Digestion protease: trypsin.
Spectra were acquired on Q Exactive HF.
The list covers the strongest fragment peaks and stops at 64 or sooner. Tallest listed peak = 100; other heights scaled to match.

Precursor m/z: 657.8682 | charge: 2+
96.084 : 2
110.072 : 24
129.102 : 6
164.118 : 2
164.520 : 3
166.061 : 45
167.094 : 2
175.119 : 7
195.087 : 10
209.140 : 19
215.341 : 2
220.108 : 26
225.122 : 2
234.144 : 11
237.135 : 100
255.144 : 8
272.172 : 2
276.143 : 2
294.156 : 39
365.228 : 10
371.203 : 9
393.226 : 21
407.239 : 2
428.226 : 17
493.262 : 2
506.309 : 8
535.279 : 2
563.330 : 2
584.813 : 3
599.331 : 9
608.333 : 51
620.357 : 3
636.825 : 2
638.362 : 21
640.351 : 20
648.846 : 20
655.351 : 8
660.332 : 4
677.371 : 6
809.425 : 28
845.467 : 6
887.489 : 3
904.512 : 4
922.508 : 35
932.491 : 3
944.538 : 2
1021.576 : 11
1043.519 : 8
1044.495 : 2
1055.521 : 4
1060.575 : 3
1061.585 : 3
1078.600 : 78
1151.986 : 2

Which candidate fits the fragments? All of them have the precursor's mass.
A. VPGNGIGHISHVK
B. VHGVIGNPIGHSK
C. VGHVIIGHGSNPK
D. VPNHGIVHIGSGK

The answer is VHGVIGNPIGHSK, option B. Tally of matched b and y ions: 6 for A, 17 for B, 9 for C and 2 for D.

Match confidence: 0.99
Fragment matches:
234.144: y2
371.203: y3
428.226: y4
638.362: y6
809.425: y8
922.508: y9
1021.576: y10
1078.600: y11
608.333: y12(2+)
237.135: b2
294.156: b3
393.226: b4
506.309: b5
563.330: b6
677.371: b7
944.538: b10
584.813: b12(2+)
129.102: y1-H2O
620.357: y6-H2O
599.331: y12-H2O(2+)
276.143: b3-H2O
209.140: a2
365.228: a4
167.094: HG-CO internal
195.087: HG internal
407.239: HGVI internal
110.072: imm H